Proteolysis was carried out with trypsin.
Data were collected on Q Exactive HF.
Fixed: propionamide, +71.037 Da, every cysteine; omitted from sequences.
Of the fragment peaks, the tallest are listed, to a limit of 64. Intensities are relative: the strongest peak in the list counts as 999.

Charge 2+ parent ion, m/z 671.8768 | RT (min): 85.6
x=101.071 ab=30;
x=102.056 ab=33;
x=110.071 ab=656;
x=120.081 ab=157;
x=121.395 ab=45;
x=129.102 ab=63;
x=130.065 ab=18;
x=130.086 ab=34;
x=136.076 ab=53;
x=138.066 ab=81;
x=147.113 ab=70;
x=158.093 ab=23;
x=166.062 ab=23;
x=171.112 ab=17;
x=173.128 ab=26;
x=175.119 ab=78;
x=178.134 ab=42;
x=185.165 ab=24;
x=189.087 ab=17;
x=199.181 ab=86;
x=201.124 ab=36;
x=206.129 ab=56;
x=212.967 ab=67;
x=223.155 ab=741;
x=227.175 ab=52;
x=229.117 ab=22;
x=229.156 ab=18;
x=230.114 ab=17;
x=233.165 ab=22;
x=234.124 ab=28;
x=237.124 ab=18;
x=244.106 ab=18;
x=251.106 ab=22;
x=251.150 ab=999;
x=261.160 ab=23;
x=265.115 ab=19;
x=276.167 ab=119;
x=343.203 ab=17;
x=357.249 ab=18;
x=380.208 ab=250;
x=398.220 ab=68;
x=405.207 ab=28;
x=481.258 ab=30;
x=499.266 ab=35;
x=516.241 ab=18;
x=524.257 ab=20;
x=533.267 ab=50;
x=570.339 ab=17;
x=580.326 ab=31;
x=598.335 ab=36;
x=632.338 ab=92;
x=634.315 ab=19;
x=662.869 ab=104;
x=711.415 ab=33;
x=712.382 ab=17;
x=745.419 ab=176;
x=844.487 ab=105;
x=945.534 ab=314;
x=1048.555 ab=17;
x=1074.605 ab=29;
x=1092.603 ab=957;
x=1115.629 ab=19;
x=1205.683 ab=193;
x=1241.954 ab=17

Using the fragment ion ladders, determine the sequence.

Precursor m/z 671.8768, charge 2+, neutral mass 1341.739 Da.

Beginning at water plus a proton (19.018), read the y ions from the C-terminus:
y1 175.119: +156.101 = R
y2 276.167: +101.048 = T
y3 405.207: +129.040 = E
y4 533.267: +128.060 = Q
y5 632.338: +99.071 = V
y6 745.419: +113.081 = L/I
y7 844.487: +99.068 = V
y8 945.534: +101.047 = T
y9 1092.603: +147.069 = F
y10 1205.683: +113.080 = L/I
The last y ion falls 137.06 short of MH+, which corresponds to H

From the N-terminus, the b series, with one proton (1.007) as its origin:
b2 251.150: +250.143 = possibly H + L/I (order not shown)
b3 398.220: +147.070 = F
b4 499.266: +101.046 = T
b5 598.335: +99.069 = V
b6 711.415: +113.080 = L/I

Peptide matched to the spectrum: HLFTVLVQETR, computed mass 1341.740 Da. The mass differences alone cannot distinguish L from I.

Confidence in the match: high
Matched peaks: y(1) +R at 175.119, y(2) +T at 276.167, y(3) +E at 405.207, y(4) +Q at 533.267, y(5) +V at 632.338, y(6) +L at 745.419, y(7) +V at 844.487, y(8) +T at 945.534, y(9) +F at 1092.603, y(10) +L at 1205.683, b(2) +HL at 251.150, b(3) +F at 398.220, b(4) +T at 499.266, b(5) +V at 598.335, b(6) +L at 711.415, y(1)-NH3 at 158.093, y(4)-NH3 at 516.241, y(9)-H2O at 1074.605, b(3)-H2O at 380.208, b(4)-H2O at 481.258, b(5)-H2O at 580.326, a(2) at 223.155, a(5) at 570.339, p-H2O²⁺ at 662.869, TV-CO internal at 173.128, TV internal at 201.124, LF-CO internal at 233.165, LF internal at 261.160, imm. Q at 101.071, imm. E at 102.056, imm. H at 110.071, imm. F at 120.081